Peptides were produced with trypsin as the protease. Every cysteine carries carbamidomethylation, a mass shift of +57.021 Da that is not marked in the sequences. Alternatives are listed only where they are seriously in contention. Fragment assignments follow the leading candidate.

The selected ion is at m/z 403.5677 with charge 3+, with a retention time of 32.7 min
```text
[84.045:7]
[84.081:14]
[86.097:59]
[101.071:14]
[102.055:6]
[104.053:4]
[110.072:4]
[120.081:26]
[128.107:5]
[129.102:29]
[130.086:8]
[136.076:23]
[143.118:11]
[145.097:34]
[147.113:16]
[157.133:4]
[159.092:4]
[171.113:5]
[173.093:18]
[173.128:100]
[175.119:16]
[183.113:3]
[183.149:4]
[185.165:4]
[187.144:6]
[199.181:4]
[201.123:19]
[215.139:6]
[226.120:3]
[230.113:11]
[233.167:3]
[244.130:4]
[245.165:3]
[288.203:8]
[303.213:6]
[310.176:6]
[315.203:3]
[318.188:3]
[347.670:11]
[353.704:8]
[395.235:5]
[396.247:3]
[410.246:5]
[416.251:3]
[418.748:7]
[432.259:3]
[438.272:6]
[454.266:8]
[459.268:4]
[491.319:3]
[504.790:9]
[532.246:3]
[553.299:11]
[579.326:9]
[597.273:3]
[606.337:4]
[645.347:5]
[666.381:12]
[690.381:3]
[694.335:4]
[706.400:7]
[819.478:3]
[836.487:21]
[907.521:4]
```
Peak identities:
- 147.113: y1
- 310.176: y2
- 438.272: y3
- 553.299: y4
- 666.381: y5
- 836.487: y7
- 418.748: y7++
- 907.521: y8
- 454.266: y8++
- 504.790: y9++
- 201.123: b2
- 129.102: y1-H2O
- 130.086: y1-NH3
- 183.113: b2-H2O
- 173.128: a2
- 143.118: GL-CO internal
- 145.097: TA-CO internal
- 171.113: GL internal
- 173.093: TA internal
- 230.113: TAG internal
- 244.130: DK internal
- 84.081: imm K-NH3
- 86.097: imm L/I
- 136.076: imm Y
Match: TVTAGLLDKYK - 99%
Mods: none
Elemental formula: C55H93N13O17
Calculated monoisotopic mass: 1207.6812 Da
Intensity explained: 66%
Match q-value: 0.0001
Observed mass: 1207.681 Da